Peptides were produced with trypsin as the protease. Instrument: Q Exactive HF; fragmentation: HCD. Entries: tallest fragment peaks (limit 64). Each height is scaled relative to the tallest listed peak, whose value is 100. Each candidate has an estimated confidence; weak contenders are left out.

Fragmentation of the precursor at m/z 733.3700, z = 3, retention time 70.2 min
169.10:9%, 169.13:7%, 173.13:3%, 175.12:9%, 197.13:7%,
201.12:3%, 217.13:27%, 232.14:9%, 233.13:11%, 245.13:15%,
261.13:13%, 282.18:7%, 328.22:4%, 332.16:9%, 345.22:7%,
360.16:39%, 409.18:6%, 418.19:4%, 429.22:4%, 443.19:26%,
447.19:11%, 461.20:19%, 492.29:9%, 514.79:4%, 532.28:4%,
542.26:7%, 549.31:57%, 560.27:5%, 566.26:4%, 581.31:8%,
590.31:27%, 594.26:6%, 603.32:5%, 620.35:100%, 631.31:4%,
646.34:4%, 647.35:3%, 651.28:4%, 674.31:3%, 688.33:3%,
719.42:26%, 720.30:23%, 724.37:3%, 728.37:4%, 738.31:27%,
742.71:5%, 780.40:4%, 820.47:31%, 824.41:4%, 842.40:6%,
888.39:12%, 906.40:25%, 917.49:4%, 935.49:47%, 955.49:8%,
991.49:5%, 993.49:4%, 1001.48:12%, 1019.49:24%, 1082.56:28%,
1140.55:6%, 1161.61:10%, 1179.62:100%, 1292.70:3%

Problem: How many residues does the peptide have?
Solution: The peptide is 21 residues long.

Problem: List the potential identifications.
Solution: M(+15.99)LADFGSPALPFDTVAGFIGR
Match confidence: firm, 99%

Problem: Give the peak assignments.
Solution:
int PA: 169.10
int TV-CO: 173.13
y1: 175.12
b2-CH4SO: 197.13
int TV: 201.12
int PF-CO: 217.13
y2: 232.14
a2: 233.13
int PF: 245.13
b2: 261.13
int PAL: 282.18
b3: 332.16
y3: 345.22
int PFD: 360.16
b4: 447.19
int PFDT: 461.20
y4: 492.29
y5: 549.31
int PFDTV: 560.27
a5: 566.26
y11-H2O^2+: 581.31
y11^2+: 590.31
b5: 594.26
y6-NH3: 603.32
y6: 620.35
int PFDTVA: 631.31
b6: 651.28
b7-CH4SO: 674.31
y7: 719.42
b7-H2O: 720.30
b7: 738.31
y8: 820.47
b9-CH4SO: 842.40
b9-H2O: 888.39
b9: 906.40
y9-H2O: 917.49
y9: 935.49
b10-CH4SO: 955.49
a10: 991.49
b10-H2O: 1001.48
b10: 1019.49
y10: 1082.56
y11-H2O: 1161.61
y11: 1179.62
y12: 1292.70

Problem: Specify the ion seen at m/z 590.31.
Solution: The peak at m/z 590.31 comes from y11^2+, that is, the last 11 residues (PFDTVAGFIGR), charge 2+.